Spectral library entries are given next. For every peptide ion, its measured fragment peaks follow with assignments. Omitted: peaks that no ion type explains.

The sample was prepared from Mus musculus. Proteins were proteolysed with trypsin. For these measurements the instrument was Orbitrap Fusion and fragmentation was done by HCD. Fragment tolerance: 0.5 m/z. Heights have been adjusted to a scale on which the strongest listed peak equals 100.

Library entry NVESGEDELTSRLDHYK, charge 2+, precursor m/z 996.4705
129.1	17	y1-18
136.1	7	imm(Y)
147.2	7	y1
186.1	55	a2
214.1	31	b2
310.2	27	y2
315.2	10	a3
343.2	22	b3
402.2	11	a4
447.2	57	y3
448.2	13	y3 M+1
675.4	11	y5
689.0	10	y11^2+
825.6	41	y14^2+
881.1	34	y15-18^2+
890.2	52	y15^2+
923.3	51	b16^2+
987.4	100	prec-18^2+
1019.5	16	y8
1132.6	16	y9
1261.7	24	y10
1262.6	10	y10 M+1
1317.6	8	b12
1376.7	7	y11
1505.7	2	y12
1527.7	2	b14-18
1682.7	2	b15
1760.8	2	y15-18
Confidence in the match: 99%

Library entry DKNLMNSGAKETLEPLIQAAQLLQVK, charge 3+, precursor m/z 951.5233
129.1	58	y1-18
147.1	29	y1
244.1	22	b2
246.2	22	y2
357.2	15	y3-17
358.2	17	b3
374.2	26	y3
454.2	15	b4-17
471.2	21	b4
487.3	17	y4
583.5	20	y5-17
600.4	19	y5
661.6	78	y12^2+ or b18^3+
728.5	30	y6
757.5	29	b14-18^2+
766.6	54	b14^2+
799.5	51	y7
870.6	85	y8
871.7	100	b16^2+
928.3	35	b17^2+
998.6	81	y9
999.7	57	y9 M+1
1025.5	22	y19^2+
1027.6	37	b19^2+
1111.7	51	y10
1112.7	35	y10 M+1
1126.5	34	y21^2+
1183.9	34	b22^2+
1191.9	37	y22^2+
1224.8	18	y11
1321.8	86	y12
1322.9	52	y12 M+1
1402.7	8	b13
1403.8	8	b13 M+1
1450.8	6	y13
1452.0	5	y13 M+1
1531.6	6	b14
Confidence in the match: 99%